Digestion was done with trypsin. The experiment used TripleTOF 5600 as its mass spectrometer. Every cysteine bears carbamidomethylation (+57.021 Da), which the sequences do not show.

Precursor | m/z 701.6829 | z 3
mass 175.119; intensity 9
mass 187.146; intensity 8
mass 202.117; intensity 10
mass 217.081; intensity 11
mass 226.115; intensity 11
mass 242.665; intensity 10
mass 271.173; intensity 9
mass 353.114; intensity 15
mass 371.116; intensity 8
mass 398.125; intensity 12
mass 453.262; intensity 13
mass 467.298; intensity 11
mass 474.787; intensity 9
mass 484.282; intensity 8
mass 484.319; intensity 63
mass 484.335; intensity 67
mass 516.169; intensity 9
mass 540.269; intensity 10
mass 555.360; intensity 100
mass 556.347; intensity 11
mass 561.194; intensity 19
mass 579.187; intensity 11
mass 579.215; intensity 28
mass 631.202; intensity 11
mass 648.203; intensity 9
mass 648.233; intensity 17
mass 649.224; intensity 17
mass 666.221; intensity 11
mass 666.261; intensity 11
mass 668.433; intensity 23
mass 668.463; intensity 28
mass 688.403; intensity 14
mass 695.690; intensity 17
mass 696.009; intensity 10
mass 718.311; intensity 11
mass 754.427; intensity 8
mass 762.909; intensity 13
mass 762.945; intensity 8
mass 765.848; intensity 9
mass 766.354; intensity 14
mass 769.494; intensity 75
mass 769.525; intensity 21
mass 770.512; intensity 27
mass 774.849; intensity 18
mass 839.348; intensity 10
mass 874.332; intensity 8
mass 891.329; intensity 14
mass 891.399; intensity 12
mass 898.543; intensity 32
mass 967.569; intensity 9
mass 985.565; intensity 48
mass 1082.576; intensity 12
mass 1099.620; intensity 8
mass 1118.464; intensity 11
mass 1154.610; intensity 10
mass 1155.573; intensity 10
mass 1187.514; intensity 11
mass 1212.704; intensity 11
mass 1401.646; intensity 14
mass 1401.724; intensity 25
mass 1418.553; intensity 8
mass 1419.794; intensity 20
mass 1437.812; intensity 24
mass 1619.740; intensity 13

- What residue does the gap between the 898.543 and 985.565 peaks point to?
  Gap: 87.022 | Match: serine (S) | Residue mass: 87.032

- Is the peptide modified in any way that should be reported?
  No, none.

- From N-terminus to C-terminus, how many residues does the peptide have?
  Its length is 19 residues.

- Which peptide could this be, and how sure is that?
  EDGNYSPQLNSETLAPVLR
Match confidence: 99%

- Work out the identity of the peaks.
  y1 = 175.12, y4 = 484.32, y4^2 = 242.67, y5 = 555.36, y6 = 668.43, y7 = 769.49, y8 = 898.54, y9 = 985.57, y10 = 1099.62, y11 = 1212.70, y13 = 1437.81, y14^2 = 762.91, b5 = 579.22, b10 = 1118.46, b15 = 1619.74, y2-NH3 = 271.17, y4-NH3 = 467.30, y9-H2O = 967.57, y9-H2O^2 = 484.28, y10-NH3 = 1082.58, y13-H2O = 1419.79, b4-H2O = 398.13, b5-H2O = 561.19, b6-H2O = 648.23, b8-NH3 = 874.33, b11-H2O = 1187.51, b13-NH3 = 1418.55, a2 = 217.08, p-H2O^3 = 695.69, p-NH3^3 = 696.01

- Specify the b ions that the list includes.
  b5, b10 and b15.

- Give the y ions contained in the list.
  y1, y4, y5, y6, y7, y8, y9, y10, y11, y13 and y14.